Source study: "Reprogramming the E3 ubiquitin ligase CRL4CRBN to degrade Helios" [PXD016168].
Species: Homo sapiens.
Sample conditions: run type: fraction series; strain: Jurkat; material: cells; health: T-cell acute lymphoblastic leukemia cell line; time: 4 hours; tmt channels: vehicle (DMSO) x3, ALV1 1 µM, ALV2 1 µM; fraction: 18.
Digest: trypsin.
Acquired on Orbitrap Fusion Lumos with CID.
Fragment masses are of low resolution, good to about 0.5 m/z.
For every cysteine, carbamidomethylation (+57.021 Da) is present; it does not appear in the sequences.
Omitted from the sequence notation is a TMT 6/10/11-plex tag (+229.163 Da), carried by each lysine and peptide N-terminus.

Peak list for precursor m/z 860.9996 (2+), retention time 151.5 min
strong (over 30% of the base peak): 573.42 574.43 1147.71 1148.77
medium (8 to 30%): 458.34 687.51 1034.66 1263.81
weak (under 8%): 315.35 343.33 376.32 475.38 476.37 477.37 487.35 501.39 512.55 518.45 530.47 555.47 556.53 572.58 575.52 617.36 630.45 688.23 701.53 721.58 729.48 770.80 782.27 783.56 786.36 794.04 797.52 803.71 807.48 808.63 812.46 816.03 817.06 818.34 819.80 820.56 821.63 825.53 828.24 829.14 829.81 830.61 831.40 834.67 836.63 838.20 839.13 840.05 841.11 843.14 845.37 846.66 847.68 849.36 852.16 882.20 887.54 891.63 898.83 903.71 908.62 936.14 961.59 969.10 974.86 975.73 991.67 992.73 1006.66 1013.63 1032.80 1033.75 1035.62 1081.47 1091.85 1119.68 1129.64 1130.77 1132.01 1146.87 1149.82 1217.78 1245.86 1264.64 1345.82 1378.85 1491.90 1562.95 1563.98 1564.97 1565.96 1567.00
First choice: LDN[Deamidated]GVTGFIPTK (95%)
PTMs: deamidation on N3; Molecular formula: C73[13C]8H131N15[15N]2O23; Calculated monoisotopic mass: 1719.9813 Da; Error: +2.0 ppm; Backbone bonds with an ion: 11 of 11; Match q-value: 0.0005; Protein match: Transcription elongation factor SPT6 (SUPT6H, Q7KZ85); Taxon: Homo sapiens; Observed mass: 1719.985 Da; Order taken from the database: none
Explained peaks: 343.33 b1, 376.32 y1, 458.34 b2, 477.37 y2, 573.42 b3, 630.45 b4, 687.51 y4, 729.48 b5, 812.46 b6-H2O, 830.61 b6, 834.67 y5, 852.16 prec-H2O++, 891.63 y6, 992.73 y7, 1034.66 b8, 1035.62 b8 13C, 1119.68 a9, 1147.71 b9, 1148.77 y9, 1149.82 y9 13C, 1263.81 y10, 1264.64 y10 13C, 1345.82 b11, 1378.85 y11